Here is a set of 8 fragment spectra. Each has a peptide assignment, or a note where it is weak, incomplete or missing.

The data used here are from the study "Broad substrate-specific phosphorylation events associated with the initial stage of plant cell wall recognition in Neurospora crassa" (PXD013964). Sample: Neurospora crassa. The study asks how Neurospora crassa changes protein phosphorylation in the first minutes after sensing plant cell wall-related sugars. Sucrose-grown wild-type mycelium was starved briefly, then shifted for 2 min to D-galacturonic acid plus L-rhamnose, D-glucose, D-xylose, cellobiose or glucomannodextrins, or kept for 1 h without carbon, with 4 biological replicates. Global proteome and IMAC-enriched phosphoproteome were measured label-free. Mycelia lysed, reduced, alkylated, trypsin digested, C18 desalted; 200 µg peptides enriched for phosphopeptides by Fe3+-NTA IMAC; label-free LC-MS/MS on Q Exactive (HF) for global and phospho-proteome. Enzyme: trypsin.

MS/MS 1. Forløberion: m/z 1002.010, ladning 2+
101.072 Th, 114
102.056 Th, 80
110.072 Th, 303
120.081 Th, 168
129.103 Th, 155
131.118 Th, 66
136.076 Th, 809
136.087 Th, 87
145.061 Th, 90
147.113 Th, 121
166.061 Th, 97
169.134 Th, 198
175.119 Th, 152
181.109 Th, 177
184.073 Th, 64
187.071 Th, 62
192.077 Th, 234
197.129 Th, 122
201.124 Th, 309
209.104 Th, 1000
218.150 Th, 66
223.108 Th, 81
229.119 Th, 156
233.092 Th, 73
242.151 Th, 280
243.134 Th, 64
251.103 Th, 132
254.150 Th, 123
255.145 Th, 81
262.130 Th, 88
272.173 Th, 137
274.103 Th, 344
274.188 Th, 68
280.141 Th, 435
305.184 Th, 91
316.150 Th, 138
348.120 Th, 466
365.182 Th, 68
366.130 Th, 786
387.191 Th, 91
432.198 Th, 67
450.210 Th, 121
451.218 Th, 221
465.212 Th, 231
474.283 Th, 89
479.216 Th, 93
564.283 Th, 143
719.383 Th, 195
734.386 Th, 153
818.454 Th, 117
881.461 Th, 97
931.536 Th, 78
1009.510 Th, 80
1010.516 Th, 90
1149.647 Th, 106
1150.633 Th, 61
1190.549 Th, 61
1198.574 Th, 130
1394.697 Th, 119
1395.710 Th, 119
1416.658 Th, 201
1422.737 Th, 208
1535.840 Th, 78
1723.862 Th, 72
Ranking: {"AHASTLGSEFALVGFSGVPR": "90%"}
Modified residues: none | Measured neutral mass: 2002.005 Da | Stretches of unproven order: A1-H2, S4-T5, G7-E9, F10-A11, G14-V18
What each peak is: 175.12: y1; 272.17: y2; 719.38: y7; 818.45: y8; 931.54: y9; 1149.65: y11; 1422.74: y14; 1535.84: y15; 209.10: b2; 280.14: b3; 255.15: y2-NH3; 262.13: b3-H2O; 450.21: b5-H2O; 181.11: a2; 254.15: internal GVP; 274.10: internal GSE; 387.19: internal LGSE; 102.06: imm(E); 110.07: imm(H); 120.08: imm(F)

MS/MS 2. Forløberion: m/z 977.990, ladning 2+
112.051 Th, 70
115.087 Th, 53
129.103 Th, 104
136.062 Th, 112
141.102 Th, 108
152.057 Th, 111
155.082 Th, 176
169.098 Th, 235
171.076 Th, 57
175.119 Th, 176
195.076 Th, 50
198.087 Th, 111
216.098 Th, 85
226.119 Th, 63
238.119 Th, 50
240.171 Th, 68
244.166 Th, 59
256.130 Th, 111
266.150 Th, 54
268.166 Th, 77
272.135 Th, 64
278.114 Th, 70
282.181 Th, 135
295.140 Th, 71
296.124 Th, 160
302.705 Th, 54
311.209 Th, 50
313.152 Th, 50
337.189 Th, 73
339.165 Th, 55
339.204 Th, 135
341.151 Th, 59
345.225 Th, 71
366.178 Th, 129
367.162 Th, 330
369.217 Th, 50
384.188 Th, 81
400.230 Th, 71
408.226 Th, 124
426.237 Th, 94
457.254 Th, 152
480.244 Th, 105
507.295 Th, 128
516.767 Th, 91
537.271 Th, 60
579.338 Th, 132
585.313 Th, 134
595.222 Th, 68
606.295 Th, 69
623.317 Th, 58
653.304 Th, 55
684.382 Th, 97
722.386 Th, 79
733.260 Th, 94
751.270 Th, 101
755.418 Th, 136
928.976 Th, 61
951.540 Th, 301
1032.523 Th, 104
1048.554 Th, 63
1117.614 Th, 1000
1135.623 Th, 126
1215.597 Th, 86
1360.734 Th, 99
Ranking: {"QSPALGSVPS(+79.97)PVAVQGPGAR": "80%", "QSPALGS(+79.97)VPSPVAVQGPGAR": "20%"}
Same sequence; the site is what is uncertain.
Measured neutral mass: 1953.965 Da
What each peak is, taking the likeliest candidate: 175.12: y1; 400.23: y4; 457.25: y5; 585.31: y6; 684.38: y7; 755.42: y8; 951.54: y10; 1215.60: y12; 216.10: b2; 313.15: b3; 384.19: b4; 1117.61: y12-H3PO4; 1360.73: y15-H3PO4; 198.09: b2-H2O; 295.14: b3-H2O; 296.12: b3-NH3; 366.18: b4-H2O; 367.16: b4-NH3; 480.24: b5-NH3; 537.27: b6-NH3; 623.32: b7-H2O; 722.39: b8-H2O; 141.10: internal PA-CO; 155.08: internal GP; 169.10: internal PA; 226.12: internal PGA; 238.12: internal SPA-H2O; 256.13: internal SPA; 268.17: internal PVA; 282.18: internal PAL; 339.20: internal PALG; 369.22: internal SPAL; 426.24: internal PALGS

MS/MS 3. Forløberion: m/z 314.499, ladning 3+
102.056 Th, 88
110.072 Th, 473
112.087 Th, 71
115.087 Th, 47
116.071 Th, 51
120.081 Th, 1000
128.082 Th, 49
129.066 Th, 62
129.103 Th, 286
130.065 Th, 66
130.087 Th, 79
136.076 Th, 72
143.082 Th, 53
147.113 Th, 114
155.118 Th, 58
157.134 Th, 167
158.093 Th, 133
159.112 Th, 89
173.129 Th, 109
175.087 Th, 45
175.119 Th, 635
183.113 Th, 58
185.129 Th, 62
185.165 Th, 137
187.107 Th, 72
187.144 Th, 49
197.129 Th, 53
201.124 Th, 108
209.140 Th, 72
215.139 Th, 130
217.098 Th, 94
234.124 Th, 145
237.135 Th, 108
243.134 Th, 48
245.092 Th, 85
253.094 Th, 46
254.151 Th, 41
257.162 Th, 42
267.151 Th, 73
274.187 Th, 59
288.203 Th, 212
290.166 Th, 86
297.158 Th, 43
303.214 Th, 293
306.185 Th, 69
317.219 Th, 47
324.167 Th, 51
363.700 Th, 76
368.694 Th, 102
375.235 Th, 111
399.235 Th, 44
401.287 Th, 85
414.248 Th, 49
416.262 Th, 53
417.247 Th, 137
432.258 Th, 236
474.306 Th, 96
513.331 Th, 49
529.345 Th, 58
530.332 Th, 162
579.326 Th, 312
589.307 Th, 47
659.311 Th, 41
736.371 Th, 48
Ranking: {"TNFFEKR": "99%"}
Modified residues: none | Measured neutral mass: 940.475 Da | Stretches of unproven order: T1-N2
What each peak is: 175.12: y1; 303.21: y2; 432.26: y3; 579.33: y4; 290.17: y4++; 363.70: y5++; 158.09: y1-NH3; 414.25: y3-H2O; 102.06: imm(E); 112.09: imm(R-NH3); 120.08: imm(F)

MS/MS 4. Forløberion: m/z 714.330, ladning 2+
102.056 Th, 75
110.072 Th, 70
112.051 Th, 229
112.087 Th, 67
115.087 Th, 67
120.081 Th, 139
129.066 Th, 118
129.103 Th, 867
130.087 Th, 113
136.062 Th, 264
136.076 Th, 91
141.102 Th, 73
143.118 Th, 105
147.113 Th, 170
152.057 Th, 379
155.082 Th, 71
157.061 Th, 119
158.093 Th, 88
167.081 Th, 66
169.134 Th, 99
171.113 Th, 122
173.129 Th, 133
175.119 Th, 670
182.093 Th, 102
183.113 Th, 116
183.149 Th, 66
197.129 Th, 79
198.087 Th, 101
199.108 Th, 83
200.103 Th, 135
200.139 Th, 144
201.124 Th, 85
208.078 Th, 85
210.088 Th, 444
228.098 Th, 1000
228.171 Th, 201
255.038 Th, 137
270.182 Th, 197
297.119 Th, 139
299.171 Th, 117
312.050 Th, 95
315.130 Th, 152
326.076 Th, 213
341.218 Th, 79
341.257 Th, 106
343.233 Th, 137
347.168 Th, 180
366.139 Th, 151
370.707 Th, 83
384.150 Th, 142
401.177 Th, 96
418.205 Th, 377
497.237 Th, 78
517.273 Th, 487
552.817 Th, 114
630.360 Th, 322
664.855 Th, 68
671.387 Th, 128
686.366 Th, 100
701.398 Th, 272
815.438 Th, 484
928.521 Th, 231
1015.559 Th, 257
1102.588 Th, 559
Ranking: {"SS(+79.97)ASSLNAIVAGDR": "70%", "S(+79.97)SASSLNAIVAGDR": "25%"}
Same sequence; the site is what is uncertain.
Measured neutral mass: 1426.645 Da
What each peak is, taking the likeliest candidate: 175.12: y1; 347.17: y3; 418.21: y4; 517.27: y5; 630.36: y6; 701.40: y7; 815.44: y8; 928.52: y9; 1015.56: y10; 1102.59: y11; 255.04: b2; 326.08: b3; 158.09: y1-NH3; 401.18: y4-NH3; 157.06: b2-H3PO4; 228.10: b3-H3PO4; 315.13: b4-H3PO4; 129.07: internal AG; 143.12: internal VA-CO; 171.11: internal VA; 173.13: internal SL-CO; 183.11: internal SL-H2O; 201.12: internal SL; 299.17: internal LNA; 341.22: internal IVAG; 112.09: imm(R-NH3)

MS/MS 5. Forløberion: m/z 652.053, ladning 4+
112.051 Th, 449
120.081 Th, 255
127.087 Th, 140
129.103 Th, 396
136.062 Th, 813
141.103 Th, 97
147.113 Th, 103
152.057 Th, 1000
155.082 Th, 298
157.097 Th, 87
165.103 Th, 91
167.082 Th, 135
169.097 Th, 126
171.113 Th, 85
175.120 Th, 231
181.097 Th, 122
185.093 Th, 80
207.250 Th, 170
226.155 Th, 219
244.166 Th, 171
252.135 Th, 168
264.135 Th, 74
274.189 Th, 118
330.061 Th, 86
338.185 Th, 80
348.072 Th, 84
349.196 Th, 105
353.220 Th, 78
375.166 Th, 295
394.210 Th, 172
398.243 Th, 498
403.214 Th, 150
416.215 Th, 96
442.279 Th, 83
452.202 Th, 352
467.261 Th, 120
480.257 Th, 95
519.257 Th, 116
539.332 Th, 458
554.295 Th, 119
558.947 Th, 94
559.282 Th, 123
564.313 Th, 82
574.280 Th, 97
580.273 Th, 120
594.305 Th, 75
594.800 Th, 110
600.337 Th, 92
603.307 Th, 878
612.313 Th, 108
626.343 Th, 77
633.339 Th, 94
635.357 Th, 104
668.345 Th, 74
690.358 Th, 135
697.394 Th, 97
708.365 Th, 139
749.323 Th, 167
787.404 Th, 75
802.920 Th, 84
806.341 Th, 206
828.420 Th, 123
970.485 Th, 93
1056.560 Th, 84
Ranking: {"KAESPLSDAAAS(+79.97)PKPTAPGPSS(+79.97)PGPK": "85%", "KAESPLSDAAASPKPT(+79.97)APGPSS(+79.97)PGPK": "10%"}
Same sequence; the site is what is uncertain.
Modified residues: phosphorylation on S12 and phosphorylation on S22 | Measured neutral mass: 2604.183 Da | Stretches of unproven order: K1-S4, P5-A10, A11-A17, P20-S22, P23-G24
What each peak is, taking the likeliest candidate: 147.11: y1; 244.17: y2; 398.24: y4; 749.32: y7; 375.17: y7++; 806.34: y8; 452.20: y9++; 416.22: b4; 970.49: b10; 129.10: y1-H2O; 226.16: y2-H2O; 467.26: y5-H3PO4; 554.30: y6-H3PO4; 708.37: y8-H3PO4; 403.21: y9-H3PO4++; 668.35: b14-H3PO4++; 802.92: b17-H3PO4++; 252.14: internal PGP

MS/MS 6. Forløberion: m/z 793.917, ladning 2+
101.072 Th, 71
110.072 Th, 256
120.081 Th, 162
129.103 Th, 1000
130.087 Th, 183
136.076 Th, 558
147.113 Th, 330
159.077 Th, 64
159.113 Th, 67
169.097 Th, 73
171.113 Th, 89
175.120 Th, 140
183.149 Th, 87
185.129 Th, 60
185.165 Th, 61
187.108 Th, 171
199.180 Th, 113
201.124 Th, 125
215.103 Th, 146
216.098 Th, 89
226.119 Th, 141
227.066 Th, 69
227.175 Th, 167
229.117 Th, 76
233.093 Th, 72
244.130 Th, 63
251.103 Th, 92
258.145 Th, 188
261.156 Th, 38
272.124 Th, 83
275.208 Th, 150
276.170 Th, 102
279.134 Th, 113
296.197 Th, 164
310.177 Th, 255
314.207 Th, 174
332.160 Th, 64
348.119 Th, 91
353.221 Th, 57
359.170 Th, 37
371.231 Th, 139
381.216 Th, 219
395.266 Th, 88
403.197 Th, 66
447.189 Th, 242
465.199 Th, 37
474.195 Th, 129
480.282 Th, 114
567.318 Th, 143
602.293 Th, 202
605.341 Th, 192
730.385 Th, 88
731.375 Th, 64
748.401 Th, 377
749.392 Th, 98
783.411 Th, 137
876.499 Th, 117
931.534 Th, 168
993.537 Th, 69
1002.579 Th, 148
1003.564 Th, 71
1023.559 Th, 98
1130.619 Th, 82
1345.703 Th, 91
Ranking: {"VDYSVFKPFNDKK": "99%"}
Modified residues: none | Measured neutral mass: 1585.819 Da | Stretches of unproven order: V1-D2, P8-D11
What each peak is: 147.11: y1; 275.21: y2; 748.40: y6; 876.50: y7; 1023.56: y8; 605.34: y10++; 215.10: b2; 465.20: b4; 129.10: y1-H2O; 130.09: y1-NH3; 730.39: y6-H2O; 731.38: y6-NH3; 447.19: b4-H2O; 187.11: a2; 359.17: internal PFN; 602.29: internal PFNDK; 120.08: imm(F); 136.08: imm(Y)

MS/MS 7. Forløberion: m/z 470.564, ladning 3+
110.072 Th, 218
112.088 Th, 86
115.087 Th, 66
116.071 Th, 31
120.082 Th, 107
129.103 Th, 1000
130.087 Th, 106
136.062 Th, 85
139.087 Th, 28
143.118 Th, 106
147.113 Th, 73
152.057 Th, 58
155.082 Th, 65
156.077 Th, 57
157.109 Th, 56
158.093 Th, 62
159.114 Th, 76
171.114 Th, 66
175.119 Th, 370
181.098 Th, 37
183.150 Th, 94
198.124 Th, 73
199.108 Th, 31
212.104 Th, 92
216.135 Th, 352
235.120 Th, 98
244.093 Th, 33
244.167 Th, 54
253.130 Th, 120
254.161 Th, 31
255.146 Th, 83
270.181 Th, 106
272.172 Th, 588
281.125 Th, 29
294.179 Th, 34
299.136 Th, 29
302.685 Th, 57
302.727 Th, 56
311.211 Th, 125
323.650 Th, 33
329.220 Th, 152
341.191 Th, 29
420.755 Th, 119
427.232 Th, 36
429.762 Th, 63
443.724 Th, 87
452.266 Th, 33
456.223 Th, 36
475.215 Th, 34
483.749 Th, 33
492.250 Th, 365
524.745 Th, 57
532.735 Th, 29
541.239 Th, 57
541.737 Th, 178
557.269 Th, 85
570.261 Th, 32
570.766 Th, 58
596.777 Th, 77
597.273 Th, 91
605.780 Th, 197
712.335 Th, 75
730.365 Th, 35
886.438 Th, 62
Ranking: {"SKIPGGSKTDS(+79.97)PR": "95%"}
Modified residues: phosphorylation on S11 | Measured neutral mass: 1408.670 Da | Stretches of unproven order: S1-K2, P4-S11
What each peak is: 175.12: y1; 272.17: y2; 541.24: y10++; 216.14: b2; 329.22: b3; 157.11: y1-H2O; 158.09: y1-NH3; 254.16: y2-H2O; 255.15: y2-NH3; 341.19: y3-H3PO4; 456.22: y4-H3PO4; 557.27: y5-H3PO4; 886.44: y9-H3PO4; 443.72: y9-H3PO4++; 492.25: y10-H3PO4++; 198.12: b2-H2O; 199.11: b2-NH3; 311.21: b3-H2O; 212.10: internal PGG; 299.14: internal PGGS; 427.23: internal PGGSK; 112.09: imm(R-NH3)

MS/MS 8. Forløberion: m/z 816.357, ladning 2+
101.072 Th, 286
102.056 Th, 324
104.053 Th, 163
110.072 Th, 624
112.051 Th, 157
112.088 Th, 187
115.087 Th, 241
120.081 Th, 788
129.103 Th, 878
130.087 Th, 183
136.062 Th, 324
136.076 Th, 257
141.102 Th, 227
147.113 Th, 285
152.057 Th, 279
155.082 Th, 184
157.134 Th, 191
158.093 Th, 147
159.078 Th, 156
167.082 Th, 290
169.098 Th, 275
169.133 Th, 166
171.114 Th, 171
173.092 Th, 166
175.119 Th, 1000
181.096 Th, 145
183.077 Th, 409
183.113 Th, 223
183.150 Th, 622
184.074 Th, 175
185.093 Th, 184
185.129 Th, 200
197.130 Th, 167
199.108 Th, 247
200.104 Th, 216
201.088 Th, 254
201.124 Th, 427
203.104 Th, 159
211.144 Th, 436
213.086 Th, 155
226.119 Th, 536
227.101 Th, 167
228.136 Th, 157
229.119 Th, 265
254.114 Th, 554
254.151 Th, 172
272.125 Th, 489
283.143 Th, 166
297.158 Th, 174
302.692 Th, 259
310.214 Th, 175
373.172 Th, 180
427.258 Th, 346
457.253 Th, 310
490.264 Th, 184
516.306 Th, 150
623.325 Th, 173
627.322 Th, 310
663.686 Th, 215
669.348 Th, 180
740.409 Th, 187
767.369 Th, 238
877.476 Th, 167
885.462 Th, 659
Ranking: {"T(+79.97)EESDIHIHSIDR": "50%", "TEES(+79.97)DIHIHSIDR": "45%"}
Same sequence; the site is what is uncertain.
Measured neutral mass: 1630.699 Da
What each peak is, taking the likeliest candidate: 175.12: y1; 490.26: y4; 627.32: y5; 740.41: y6; 877.48: y7; 158.09: y1-NH3; 213.09: b2-H3PO4; 767.37: precursor-H3PO4++; 102.06: imm(E); 110.07: imm(H); 112.09: imm(R-NH3)